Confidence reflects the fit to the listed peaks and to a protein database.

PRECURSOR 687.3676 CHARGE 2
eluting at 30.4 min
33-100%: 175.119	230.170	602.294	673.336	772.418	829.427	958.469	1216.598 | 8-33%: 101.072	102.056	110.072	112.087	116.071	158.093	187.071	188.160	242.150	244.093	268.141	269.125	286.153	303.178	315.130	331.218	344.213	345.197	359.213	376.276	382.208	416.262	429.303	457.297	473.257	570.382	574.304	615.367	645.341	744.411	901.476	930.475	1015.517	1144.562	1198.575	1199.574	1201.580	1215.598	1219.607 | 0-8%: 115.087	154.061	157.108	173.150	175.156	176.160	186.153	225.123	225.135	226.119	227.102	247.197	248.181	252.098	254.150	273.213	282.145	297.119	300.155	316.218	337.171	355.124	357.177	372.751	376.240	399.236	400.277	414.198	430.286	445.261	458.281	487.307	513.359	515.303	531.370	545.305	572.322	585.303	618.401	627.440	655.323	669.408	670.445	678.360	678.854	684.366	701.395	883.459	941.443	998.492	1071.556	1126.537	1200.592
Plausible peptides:
1. (tmt)-ENEAVGELQR (prob. 0.99)
Modifications: a TMT 6/10/11-plex tag on the N-terminus | Formula: C54[13C]4H97N16[15N]O21 | Theoretical neutral mass: 1372.7149 Da | Precursor mass error: +4.1 ppm | Matched intensity: 60% | Backbone bonds with an ion: 8 of 9 | Protein match: Cardiomyopathy-associated protein 5 (Cmya5, Q70KF4) | Protein's organism: Mus musculus | Measured neutral mass: 1372.721 Da | Order taken from the database: V5-G6
Assigned peaks: {"230.170": "cleaved tag", "175.119": "y_1", "673.336": "b_4", "958.469": "b_7", "602.294": "b_3", "829.427": "b_6", "359.213": "b_1", "416.262": "y_3", "1015.517": "y_9", "331.218": "a_1", "574.304": "a_3", "930.475": "a_7", "473.257": "b_2", "286.153": "y_2-NH3", "315.130": "int(NEA)", "158.093": "y_1-NH3", "102.056": "Imm-E", "242.150": "int(LQ)", "244.093": "int(NE)", "187.071": "int(GE)", "112.087": "Imm-R-NH3", "645.341": "a_4", "101.072": "Imm-Q", "303.178": "y_2", "901.476": "y_8", "701.395": "y_6", "678.854": "precursor-NH3^2", "1071.556": "b_8", "998.492": "y_9-NH3", "399.236": "y_3-NH3", "445.261": "a_2", "300.155": "int(EAV)", "678.360": "precursor-H2O^2", "585.303": "y_5-NH3", "545.305": "y_4", "883.459": "y_8-H2O", "157.108": "y_1-H2O", "655.323": "b_4-H2O", "297.119": "int(NEA-H2O)", "414.198": "int(NEAV)", "941.443": "b_7-NH3", "357.177": "int(EAVG)", "684.366": "y_6-NH3", "282.145": "int(EAV-H2O)"}

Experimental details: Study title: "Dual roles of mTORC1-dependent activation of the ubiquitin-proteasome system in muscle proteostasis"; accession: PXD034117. Material from Mus musculus was analysed. Conditions of this sample: material: skeletal muscle. Enzymatic digestion was performed using trypsin. Acquisition instrument: Q Exactive HF.